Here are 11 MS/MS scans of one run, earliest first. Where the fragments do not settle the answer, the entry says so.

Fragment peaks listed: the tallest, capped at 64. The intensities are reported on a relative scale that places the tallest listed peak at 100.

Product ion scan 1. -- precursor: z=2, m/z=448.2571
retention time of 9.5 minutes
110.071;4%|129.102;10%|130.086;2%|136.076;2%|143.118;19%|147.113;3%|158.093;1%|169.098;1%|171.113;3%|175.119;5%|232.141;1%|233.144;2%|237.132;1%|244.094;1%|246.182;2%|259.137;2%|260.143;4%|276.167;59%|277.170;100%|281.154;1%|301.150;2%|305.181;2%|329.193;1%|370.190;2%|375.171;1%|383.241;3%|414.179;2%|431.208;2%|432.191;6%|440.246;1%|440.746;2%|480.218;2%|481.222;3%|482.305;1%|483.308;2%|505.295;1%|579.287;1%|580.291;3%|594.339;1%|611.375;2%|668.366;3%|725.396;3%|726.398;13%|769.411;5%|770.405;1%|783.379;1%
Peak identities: 143.118 is a2, 129.102 is y1-H2O, 110.071 is imm(H), 147.113 is y1, 725.396 is y6, 171.113 is b2, 383.241 is y3, 130.086 is y1-NH3, 233.144 is y4-NH3 2+, 246.182 is y2, 482.305 is y4
Rank 1: GIDQVHVK (0.90)
Formula: C39H66N12O12
Explained intensity: 18%
Cleavages seen: 5 of 7

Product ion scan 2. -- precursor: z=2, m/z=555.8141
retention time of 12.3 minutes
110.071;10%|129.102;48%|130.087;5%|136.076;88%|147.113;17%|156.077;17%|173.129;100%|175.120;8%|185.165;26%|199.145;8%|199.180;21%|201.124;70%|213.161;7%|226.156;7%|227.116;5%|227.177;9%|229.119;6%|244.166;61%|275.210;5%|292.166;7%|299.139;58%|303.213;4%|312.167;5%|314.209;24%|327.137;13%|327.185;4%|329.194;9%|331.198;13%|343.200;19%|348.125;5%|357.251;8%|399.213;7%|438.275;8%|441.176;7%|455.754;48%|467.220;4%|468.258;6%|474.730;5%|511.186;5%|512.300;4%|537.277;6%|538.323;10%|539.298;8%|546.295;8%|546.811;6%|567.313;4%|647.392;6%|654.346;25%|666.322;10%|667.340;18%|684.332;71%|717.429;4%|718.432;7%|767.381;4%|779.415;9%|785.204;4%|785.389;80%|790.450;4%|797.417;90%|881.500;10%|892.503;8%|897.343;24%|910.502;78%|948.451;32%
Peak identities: 173.129 is a2, 797.417 is y7, 910.502 is y8, 684.332 is y6, 201.124 is b2, 244.166 is y2, 129.102 is y1-H2O, 455.754 is y8 2+, 314.209 is b3, 199.180 is int(II-CO), 147.113 is y1, 331.198 is y3, 666.322 is y6-H2O, 538.323 is b5-H2O, 110.071 is imm(H), 227.177 is int(II), 399.213 is y7 2+, 441.176 is int(ESHS), 226.156 is y2-H2O, 468.258 is y4, 546.811 is precursor-H2O 2+, 537.277 is y5-H2O, 130.087 is y1-NH3, 512.300 is y9 2+
Rank 1: SIIIESHSPK (0.99)
Formula: C49H83N13O16
Explained intensity: 56%
Cleavages seen: 8 of 9

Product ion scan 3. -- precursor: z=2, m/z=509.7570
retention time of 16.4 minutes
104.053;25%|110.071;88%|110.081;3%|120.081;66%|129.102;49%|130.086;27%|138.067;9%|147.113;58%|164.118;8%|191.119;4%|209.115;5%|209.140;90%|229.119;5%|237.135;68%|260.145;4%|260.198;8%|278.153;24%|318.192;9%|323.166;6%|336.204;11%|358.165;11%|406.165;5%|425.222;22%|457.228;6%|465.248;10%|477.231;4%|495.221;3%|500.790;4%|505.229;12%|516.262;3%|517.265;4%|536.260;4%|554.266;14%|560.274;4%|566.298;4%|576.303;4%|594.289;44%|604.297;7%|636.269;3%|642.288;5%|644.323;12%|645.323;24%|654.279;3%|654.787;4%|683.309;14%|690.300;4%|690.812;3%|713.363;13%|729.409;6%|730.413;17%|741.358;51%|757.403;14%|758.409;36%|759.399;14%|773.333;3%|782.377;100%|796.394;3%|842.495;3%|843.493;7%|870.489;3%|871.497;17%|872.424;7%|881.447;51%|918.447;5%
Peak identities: 782.377 is y6, 209.140 is a2, 110.071 is imm(H), 237.135 is b2, 120.081 is imm(F), 147.113 is y1, 881.447 is y7, 741.358 is b6, 129.102 is y1-H2O, 594.289 is b5, 130.086 is y1-NH3, 104.053 is imm(M), 278.153 is y2, 425.222 is y3, 554.266 is y4, 683.309 is y5, 713.363 is a6, 505.229 is int(VEEF), 336.204 is b3, 465.248 is b4, 318.192 is b3-H2O, 457.228 is int(VVEE), 406.165 is int(EEF), 229.119 is int(VE), 260.145 is y2-H2O, 536.260 is y4-H2O, 566.298 is a5
Rank 1: HVVEEFMK (0.99)
Formula: C46H71N11O13S
Explained intensity: 76%
Cleavages seen: 7 of 7

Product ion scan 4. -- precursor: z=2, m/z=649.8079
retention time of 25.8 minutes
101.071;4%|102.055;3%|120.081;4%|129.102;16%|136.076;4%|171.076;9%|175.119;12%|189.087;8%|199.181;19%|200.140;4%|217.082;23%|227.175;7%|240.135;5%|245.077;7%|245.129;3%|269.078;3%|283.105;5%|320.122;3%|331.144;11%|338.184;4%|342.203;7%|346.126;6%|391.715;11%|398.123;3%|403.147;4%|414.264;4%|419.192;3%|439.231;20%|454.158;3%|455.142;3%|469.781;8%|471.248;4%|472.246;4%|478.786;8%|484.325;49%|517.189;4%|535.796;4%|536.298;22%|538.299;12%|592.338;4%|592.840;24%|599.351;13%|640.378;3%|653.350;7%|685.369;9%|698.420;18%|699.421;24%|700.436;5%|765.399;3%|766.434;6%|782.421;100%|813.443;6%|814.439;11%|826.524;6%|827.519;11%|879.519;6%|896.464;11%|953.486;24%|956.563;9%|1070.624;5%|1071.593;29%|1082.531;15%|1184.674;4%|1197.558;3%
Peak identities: 782.421 is y6, 953.486 is y8, 217.082 is b2, 439.231 is y3, 1082.531 is y9, 538.299 is y4, 175.119 is y1, 391.715 is y6 2+, 896.464 is y7, 685.369 is y5, 189.087 is a2, 245.077 is int(DE), 346.126 is b3, 517.189 is b5, 120.081 is imm(F), 338.184 is y2, 403.147 is b4, 136.076 is imm(Y), 765.399 is y6-NH3, 102.055 is imm(E), 1197.558 is y10, 245.129 is int(PF)
Rank 1: TDEGNPFVTYR (0.99)
Formula: C57H83N15O20
Explained intensity: 42%
Cleavages seen: 10 of 10
Looks chimeric with: GDFVLIGHNGIR (2+, m/z 649.36): 320.122 is b3, 419.192 is b4, 653.350 is y6, 766.434 is y7, 879.519 is y8

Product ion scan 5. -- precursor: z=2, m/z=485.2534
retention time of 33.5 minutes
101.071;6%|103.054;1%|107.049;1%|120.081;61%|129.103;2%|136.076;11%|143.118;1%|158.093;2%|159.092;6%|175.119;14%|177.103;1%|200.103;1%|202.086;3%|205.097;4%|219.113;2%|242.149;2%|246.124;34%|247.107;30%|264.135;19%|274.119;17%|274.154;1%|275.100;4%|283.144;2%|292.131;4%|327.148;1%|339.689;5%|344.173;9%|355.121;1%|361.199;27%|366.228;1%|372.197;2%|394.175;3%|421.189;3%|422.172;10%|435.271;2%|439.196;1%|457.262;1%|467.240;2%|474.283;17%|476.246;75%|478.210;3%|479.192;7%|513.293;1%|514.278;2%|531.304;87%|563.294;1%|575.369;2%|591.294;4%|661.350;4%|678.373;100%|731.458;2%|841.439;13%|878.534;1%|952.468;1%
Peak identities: 678.373 is y5, 531.304 is y4, 476.246 is precursor-H2O 2+, 120.081 is imm(F), 361.199 is y2, 264.135 is a2, 474.283 is y3, 274.119 is b2-H2O, 175.119 is y1, 841.439 is y6, 136.076 is imm(Y), 422.172 is b3-NH3, 344.173 is y2-NH3, 479.192 is b4-NH3, 159.092 is imm(W), 101.071 is a1, 339.689 is y5 2+, 205.097 is int(FG), 591.294 is b5-H2O, 661.350 is y5-NH3, 292.131 is b2, 275.100 is b2-NH3, 478.210 is b4-H2O, 421.189 is b3-H2O, 158.093 is y1-NH3, 514.278 is y4-NH3, 439.196 is b3, 177.103 is int(FG-CO), 513.293 is y4-H2O
Rank 1: QYFGLWR (0.99)
Formula: C48H64N12O10
Explained intensity: 83%
Cleavages seen: 6 of 6

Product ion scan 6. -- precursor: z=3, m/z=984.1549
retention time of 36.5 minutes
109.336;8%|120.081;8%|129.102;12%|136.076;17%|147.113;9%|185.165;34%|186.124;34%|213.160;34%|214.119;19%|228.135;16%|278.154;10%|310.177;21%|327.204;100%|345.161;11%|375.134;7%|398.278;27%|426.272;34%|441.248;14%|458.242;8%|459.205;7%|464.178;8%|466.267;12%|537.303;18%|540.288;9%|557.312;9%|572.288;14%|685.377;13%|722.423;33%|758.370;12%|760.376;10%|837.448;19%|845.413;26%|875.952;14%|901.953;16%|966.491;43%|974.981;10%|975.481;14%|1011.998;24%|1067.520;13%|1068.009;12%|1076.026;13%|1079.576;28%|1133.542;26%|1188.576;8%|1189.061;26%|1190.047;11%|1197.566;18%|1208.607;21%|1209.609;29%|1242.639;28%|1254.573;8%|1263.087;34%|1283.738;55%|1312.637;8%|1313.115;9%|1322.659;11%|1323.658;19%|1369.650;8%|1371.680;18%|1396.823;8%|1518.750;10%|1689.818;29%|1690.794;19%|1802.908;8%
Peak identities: 327.204 is b3, 966.491 is y9, 1263.087 is y22 2+, 213.160 is b2, 186.124 is int(GK), 185.165 is a2, 426.272 is b4, 722.423 is y7, 1689.818 is y15, 1079.576 is y10, 1242.639 is y11, 398.278 is a4, 1189.061 is y21-NH3 2+, 845.413 is y15 2+, 1133.542 is y20 2+, 1011.998 is y18 2+, 310.177 is y2, 214.119 is int(NV), 837.448 is y8, 1690.794 is b15-H2O, 537.303 is y5, 1371.680 is y12, 1197.566 is y21 2+, 136.076 is imm(Y), 901.953 is y16 2+, 228.135 is int(LN), 975.481 is y17-NH3 2+ isotope, 1067.520 is y19-NH3 2+, 1076.026 is y19 2+, 685.377 is b6, 129.102 is y1-H2O, 466.267 is y4, 345.161 is int(NVM), 974.981 is y17-NH3 2+, 1518.750 is y13, 147.113 is y1, 540.288 is y10 2+, 557.312 is b5, 464.178 is int(DQGY), 1802.908 is y16, 120.081 is imm(F), 1369.650 is y24 2+, 458.242 is int(LNVM), 1254.573 is y22-NH3 2+, 375.134 is int(MQD)
Rank 1: VLNVMQDQGYIGNFEYIEDGKAGVYK (0.99)
Formula: C133H200N32O42S
Explained intensity: 77%
Cleavages seen: 20 of 25

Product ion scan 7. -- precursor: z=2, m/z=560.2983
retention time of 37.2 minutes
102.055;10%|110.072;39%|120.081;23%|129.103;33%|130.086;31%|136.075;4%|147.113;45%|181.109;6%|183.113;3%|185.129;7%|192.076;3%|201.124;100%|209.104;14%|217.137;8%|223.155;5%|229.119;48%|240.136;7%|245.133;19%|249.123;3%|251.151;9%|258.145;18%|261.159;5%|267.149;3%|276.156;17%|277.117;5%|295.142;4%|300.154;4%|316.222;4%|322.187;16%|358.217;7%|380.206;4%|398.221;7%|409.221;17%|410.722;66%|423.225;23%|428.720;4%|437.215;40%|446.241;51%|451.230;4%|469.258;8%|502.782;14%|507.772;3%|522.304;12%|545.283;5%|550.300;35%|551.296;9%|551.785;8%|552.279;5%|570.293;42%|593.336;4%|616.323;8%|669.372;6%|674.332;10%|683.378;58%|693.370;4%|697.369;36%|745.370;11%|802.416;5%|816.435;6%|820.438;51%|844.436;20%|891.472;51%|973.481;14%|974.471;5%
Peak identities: 201.124 is a2, 410.722 is y6 2+, 683.378 is y5, 891.472 is y7, 446.241 is y7 2+, 820.438 is y6, 229.119 is b2, 147.113 is y1, 570.293 is y4, 437.215 is b4, 110.072 is imm(H), 697.369 is b6, 550.300 is b5, 129.103 is y1-H2O, 130.086 is y1-NH3, 423.225 is y3, 120.081 is imm(F), 844.436 is b7, 258.145 is y2-H2O, 409.221 is a4, 276.156 is y2, 322.187 is int(LAH), 973.481 is b8, 209.104 is int(AH), 502.782 is y8 2+, 522.304 is a5, 102.055 is imm(E), 251.151 is int(HL), 551.296 is precursor-H2O 2+, 551.785 is precursor-NH3 2+, 469.258 is int(AHLF), 398.221 is int(HLF), 185.129 is int(LA), 669.372 is a6, 181.109 is int(AH-CO), 261.159 is int(LF), 552.279 is y4-H2O, 277.117 is int(FE), 223.155 is int(HL-CO), 300.154 is b3, 295.142 is int(FF), 249.123 is int(FE-CO), 267.149 is int(FF-CO)
Rank 1: DLAHLFFEK (0.85) / DLAHIFFEK (0.15)
These differ only by I and L, which have the same mass.
Formula: C54H78N12O14
Explained intensity: 89%
Cleavages seen: 8 of 8

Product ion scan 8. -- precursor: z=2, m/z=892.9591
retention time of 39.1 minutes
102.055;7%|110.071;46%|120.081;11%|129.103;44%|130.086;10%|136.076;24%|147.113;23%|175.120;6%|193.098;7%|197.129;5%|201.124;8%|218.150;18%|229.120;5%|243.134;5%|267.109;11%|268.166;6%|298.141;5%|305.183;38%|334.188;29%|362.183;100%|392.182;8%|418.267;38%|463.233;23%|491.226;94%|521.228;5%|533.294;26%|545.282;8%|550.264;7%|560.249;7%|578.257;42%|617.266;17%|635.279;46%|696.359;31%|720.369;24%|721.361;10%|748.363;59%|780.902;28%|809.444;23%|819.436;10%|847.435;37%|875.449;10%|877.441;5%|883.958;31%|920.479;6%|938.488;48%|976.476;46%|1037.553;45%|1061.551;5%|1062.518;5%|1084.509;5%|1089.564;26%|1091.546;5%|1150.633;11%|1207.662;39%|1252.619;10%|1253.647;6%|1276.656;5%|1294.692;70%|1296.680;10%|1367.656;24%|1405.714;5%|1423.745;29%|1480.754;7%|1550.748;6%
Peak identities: 362.183 is b3, 491.226 is b4, 1294.692 is y12, 748.363 is b7, 938.488 is y8, 110.071 is imm(H), 976.476 is b9, 635.279 is b6, 1037.553 is y9, 129.103 is y1-H2O, 578.257 is b5, 1207.662 is y11, 418.267 is y4, 305.183 is y3, 847.435 is b8, 883.958 is precursor-H2O 2+, 696.359 is y6, 1423.745 is y13, 334.188 is a3, 780.902 is y14 2+, 533.294 is y5, 1089.564 is b10, 1367.656 is b12, 720.369 is a7, 136.076 is imm(Y), 147.113 is y1, 463.233 is a4, 809.444 is y7, 218.150 is y2, 617.266 is b6-H2O, 1150.633 is y10, 267.109 is int(HE), 130.086 is y1-NH3, 1252.619 is b11, 819.436 is a8, 201.124 is y2-NH3, 545.282 is b10 2+, 392.182 is int(LYD), 560.249 is b5-H2O, 550.264 is a5, 102.055 is imm(E), 920.479 is y8-H2O, 1550.748 is b14-NH3, 229.120 is int(VE), 521.228 is int(ELYD), 243.134 is int(EL), 1405.714 is y13-H2O, 197.129 is a2
Rank 1: (pyro)-QLHESGLVELYDLSAK (0.99)
Formula: C80H125N19O27
Explained intensity: 92%
Cleavages seen: 14 of 15

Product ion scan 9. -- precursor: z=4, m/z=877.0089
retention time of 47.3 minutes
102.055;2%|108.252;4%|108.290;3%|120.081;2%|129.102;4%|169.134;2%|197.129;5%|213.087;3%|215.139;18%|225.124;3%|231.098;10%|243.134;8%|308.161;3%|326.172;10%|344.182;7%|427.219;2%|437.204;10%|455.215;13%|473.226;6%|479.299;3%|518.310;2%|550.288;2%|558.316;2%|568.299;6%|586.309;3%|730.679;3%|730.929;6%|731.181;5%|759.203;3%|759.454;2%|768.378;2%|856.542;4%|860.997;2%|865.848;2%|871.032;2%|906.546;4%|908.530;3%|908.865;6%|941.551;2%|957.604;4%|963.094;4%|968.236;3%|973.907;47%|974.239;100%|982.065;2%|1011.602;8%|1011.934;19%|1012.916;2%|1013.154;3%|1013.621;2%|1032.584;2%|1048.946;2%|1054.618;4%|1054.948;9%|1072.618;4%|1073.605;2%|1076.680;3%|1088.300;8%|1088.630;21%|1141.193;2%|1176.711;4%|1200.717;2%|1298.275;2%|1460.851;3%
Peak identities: 974.239 is y26 3+ isotope, 973.907 is y26 3+, 1088.630 is y29 3+ isotope, 1011.934 is y27 3+ isotope, 215.139 is a2, 455.215 is b4-H2O, 231.098 is int(TE), 326.172 is b3-H2O, 1054.948 is y28 3+ isotope, 1011.602 is y27 3+, 1088.300 is y29 3+, 243.134 is b2, 344.182 is b3, 473.226 is b4, 568.299 is b5-H2O, 908.865 is y24 3+ isotope, 197.129 is int(PV), 856.542 is y7, 1054.618 is y28 3+, 906.546 is y16 2+, 963.094 is y17 2+, 1072.618 is y9, 957.604 is y8, 1176.711 is y21 2+, 225.124 is b2-H2O, 908.530 is y24 3+, 213.087 is int(TE-H2O), 1076.680 is y19 2+, 586.309 is b5, 479.299 is y8 2+, 518.310 is y4, 120.081 is imm(F), 871.032 is y15 2+, 1200.717 is y10, 1141.193 is y20 2+, 169.134 is int(PV-CO), 558.316 is a5, 102.055 is a1, 941.551 is y25 3+, 427.219 is int(DTPI), 1032.584 is b19 2+
Rank 1: ELTELPVEELAEKVIAGEIKIKDTPIKPVFR (0.99)
Formula: C161H270N38O48
Explained intensity: 84%
Cleavages seen: 18 of 30

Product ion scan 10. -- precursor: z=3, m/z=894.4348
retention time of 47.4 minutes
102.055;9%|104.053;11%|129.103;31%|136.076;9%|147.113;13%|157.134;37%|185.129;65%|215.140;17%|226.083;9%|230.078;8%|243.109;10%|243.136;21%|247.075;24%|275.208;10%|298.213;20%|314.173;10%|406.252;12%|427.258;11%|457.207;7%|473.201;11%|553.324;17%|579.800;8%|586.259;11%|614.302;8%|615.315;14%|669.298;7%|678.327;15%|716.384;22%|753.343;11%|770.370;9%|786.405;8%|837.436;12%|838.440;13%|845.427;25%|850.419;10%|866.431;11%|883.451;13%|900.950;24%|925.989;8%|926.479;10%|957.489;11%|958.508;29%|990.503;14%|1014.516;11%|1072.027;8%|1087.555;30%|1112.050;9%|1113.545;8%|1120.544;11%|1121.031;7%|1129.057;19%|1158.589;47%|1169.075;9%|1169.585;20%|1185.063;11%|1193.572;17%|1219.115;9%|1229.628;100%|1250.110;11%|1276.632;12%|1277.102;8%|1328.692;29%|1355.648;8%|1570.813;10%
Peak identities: 129.103 is y1-H2O, 247.075 is b2, 147.113 is y1, 837.436 is y7, 104.053 is imm(M), 102.055 is imm(E), 136.076 is imm(Y)
Rank 1: MDVDEIEGLDKLEEDLGEYEVLK (0.60)

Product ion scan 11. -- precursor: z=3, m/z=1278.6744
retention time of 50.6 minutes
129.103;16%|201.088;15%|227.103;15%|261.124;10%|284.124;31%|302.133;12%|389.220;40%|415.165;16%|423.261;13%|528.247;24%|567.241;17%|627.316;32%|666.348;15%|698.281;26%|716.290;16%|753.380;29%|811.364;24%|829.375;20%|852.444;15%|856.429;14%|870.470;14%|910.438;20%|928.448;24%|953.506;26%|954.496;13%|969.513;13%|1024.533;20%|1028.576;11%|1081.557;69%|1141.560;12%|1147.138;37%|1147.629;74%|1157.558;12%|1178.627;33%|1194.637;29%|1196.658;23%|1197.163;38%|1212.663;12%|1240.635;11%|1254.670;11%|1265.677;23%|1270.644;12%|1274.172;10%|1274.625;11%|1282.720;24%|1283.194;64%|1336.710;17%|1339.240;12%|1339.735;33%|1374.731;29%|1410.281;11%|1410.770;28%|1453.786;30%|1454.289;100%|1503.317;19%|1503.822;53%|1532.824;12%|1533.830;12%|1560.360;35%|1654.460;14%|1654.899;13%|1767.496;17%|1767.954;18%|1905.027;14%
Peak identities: 1454.289 is y30 2+ isotope, 1081.557 is y11, 1503.822 is y31 2+ isotope, 389.220 is int(PYK), 1197.163 is y24 2+ isotope, 1147.138 is y23 2+, 1339.735 is y27 2+ isotope, 627.316 is int(PEGMLV), 284.124 is b3-H2O, 1453.786 is y30 2+, 753.380 is y7, 1374.731 is y28 2+, 1194.637 is y12, 953.506 is y9, 698.281 is b7-H2O, 528.247 is int(PEGML), 811.364 is b8-H2O, 928.448 is b9, 1196.658 is y24 2+, 1265.677 is y13, 910.438 is b9-H2O, 829.375 is b8, 1024.533 is y10, 1503.317 is y31 2+, 1336.710 is y14, 567.241 is b6-H2O, 415.165 is int(PEGM), 129.103 is y1-H2O, 716.290 is b7, 666.348 is y6, 201.088 is b2, 227.103 is int(PE), 852.444 is y8, 1905.027 is y20, 423.261 is y3, 1533.830 is y16-NH3, 1157.558 is b12, 1339.240 is y27 2+, 1532.824 is y16-H2O, 302.133 is b3, 1270.644 is b13, 1240.635 is b25-H2O 2+, 1410.281 is y29 2+, 1274.172 is y26-NH3 2+, 261.124 is int(PY)
Rank 1: EATPEGMLVSAAIGDVPYKPGTVTLAALGATVSGADYIK (0.99)
Formula: C171H277N41O56S
Explained intensity: 72%
Cleavages seen: 22 of 38

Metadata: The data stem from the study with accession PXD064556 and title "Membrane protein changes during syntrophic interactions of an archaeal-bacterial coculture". Species in the dataset: Nitratidesulfovibrio vulgaris str. Hildenborough and Methanococcus maripaludis S2. The sample: treatment: monoculture; material: whole cells; medium: CCMA medium, anaerobic, 37 °C; time: stationary phase. Digestion protease: trypsin. Data were collected with HCD fragmentation on Orbitrap Exploris 480.